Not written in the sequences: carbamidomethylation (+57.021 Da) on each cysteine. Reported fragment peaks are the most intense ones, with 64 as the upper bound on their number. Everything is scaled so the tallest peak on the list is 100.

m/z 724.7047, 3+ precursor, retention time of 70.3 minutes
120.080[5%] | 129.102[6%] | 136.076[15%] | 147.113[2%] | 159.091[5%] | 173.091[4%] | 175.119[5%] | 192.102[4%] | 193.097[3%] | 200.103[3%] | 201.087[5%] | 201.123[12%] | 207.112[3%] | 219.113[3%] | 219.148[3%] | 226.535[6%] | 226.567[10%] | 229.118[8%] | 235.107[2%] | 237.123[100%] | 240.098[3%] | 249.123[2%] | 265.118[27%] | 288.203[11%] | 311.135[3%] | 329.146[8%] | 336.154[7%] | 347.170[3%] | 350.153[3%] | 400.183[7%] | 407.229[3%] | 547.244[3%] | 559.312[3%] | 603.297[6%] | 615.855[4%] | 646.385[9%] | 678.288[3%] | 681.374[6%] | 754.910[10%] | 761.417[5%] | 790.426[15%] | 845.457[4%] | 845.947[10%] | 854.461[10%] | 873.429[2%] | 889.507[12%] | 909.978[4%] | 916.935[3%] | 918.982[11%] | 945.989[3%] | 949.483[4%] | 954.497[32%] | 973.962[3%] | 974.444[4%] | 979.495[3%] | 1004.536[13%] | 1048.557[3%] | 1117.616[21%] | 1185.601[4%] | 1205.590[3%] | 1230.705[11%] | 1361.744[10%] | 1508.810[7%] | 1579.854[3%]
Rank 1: TYAEQAFMILDKDKTEIR - near certain
Modifications: none | Formula: C96H154N24O31S | Calculated mass: 2171.0933 Da | Precursor error: -0.5 ppm | Explained intensity: 83% | Bonds covered: 14 of 17 | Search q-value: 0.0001 | From protein: Tyrosine--tRNA ligase (tyrS, H9UEM8) | Position in protein: 107-124 | Precursor neutral mass: 2171.092 Da | Order not fixed by the main ion series: T1-Y2, K14-E16
Fragment ions: 120.080 -> Imm-F, 136.076 -> Imm-Y, 173.091 -> internal-AE-CO, 175.119 -> y1, 200.103 -> internal-QA, 201.087 -> internal-AE, 201.123 -> internal-LD-CO, 207.112 -> internal-YA-CO, 219.113 -> internal-AF, 229.118 -> internal-LD, 235.107 -> internal-YA, 237.123 -> a2, 265.118 -> b2, 288.203 -> y2, 311.135 -> internal-AEQ-H2O, 329.146 -> internal-AEQ, 336.154 -> b3, 347.170 -> internal-QAF, 350.153 -> internal-AFM, 400.183 -> internal-AEQA, 559.312 -> y9^2, 615.855 -> y10^2, 646.385 -> y5, 681.374 -> y11^2, 754.910 -> y12^2, 761.417 -> y6, 790.426 -> y13^2, 845.457 -> y14-H2O^2, 845.947 -> y14-NH3^2, 854.461 -> y14^2, 889.507 -> y7, 909.978 -> y15-H2O^2, 918.982 -> y15^2, 945.989 -> y16-NH3^2, 954.497 -> y16^2, 1004.536 -> y8, 1117.616 -> y9, 1230.705 -> y10, 1361.744 -> y11, 1508.810 -> y12, 1579.854 -> y13

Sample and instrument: The sample was sourced from Fervidobacterium pennivorans DSM 9078. Experimental condition: strain: DSM 9078; genome: CP003260. Protease used: trypsin. Acquired on Orbitrap Exploris 480.